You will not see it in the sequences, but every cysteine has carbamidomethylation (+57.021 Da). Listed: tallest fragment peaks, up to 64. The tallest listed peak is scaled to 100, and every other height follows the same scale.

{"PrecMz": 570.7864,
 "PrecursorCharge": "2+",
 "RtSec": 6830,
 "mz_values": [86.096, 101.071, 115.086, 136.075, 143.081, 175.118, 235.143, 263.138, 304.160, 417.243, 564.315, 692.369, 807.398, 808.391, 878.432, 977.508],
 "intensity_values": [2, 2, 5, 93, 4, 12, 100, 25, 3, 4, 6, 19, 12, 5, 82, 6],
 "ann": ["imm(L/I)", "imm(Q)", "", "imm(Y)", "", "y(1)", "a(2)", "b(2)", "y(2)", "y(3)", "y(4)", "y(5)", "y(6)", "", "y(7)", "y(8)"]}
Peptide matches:
* YVADQFIER (prob. 99%)
Mods: none; Precursor mass error: -2.5 ppm; Matched intensity: 96%; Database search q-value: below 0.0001; Source protein: Adenine phosphoribosyltransferase (apt, Q88F33); Position in protein: 40-48; Species: Pseudomonas putida; Residues whose order the peaks leave open: none

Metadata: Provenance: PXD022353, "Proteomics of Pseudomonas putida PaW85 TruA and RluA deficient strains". Biological source: Pseudomonas putida KT2440. Sample details: strain: PaW85 (KT2440 isogenic); material: whole cells; genotype: wild type; medium: M9 glucose + casamino acids; time: mid-log phase. The protease used was trypsin. Data acquired on LTQ Orbitrap XL.